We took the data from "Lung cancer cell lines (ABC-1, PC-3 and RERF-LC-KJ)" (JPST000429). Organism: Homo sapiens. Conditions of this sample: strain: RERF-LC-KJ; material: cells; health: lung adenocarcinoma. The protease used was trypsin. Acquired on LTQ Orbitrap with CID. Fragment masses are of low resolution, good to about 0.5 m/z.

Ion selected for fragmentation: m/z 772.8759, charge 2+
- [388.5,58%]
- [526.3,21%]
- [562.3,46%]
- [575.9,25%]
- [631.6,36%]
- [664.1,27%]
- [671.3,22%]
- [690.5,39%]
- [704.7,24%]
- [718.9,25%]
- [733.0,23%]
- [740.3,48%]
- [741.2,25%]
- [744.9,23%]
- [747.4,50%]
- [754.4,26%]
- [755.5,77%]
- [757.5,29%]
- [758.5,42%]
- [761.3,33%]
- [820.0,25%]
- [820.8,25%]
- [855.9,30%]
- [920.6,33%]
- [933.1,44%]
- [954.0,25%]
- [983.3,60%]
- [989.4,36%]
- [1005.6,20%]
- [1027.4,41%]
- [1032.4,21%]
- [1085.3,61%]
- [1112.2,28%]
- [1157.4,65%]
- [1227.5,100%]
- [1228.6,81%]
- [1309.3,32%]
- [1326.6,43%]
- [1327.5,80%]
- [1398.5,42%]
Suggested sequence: FAVDEYSDMVAVAK
Probability: 99%
Elemental formula: C69H105N15O23S
Theoretical neutral mass: 1543.7228 Da
Error: +9.3 ppm
Intensity explained: 40%
Backbone bonds with an ion: 7 of 13
Source protein: Ras GTPase-activating-like protein IQGAP3 (IQGAP3, Q86VI3)
Position in protein: 1263-1276
Taxon: Homo sapiens
Residues whose order the peaks leave open: F1-A2, Y6-V10, A11-V12
Annotated peaks: 388.5: y4; 562.3: b5; 664.1: y12++; 983.3: y9; 1112.2: y10; 1157.4: b10; 1227.5: y11; 1228.6: y11 isotope; 1326.6: y12; 1327.5: b12; 1398.5: b13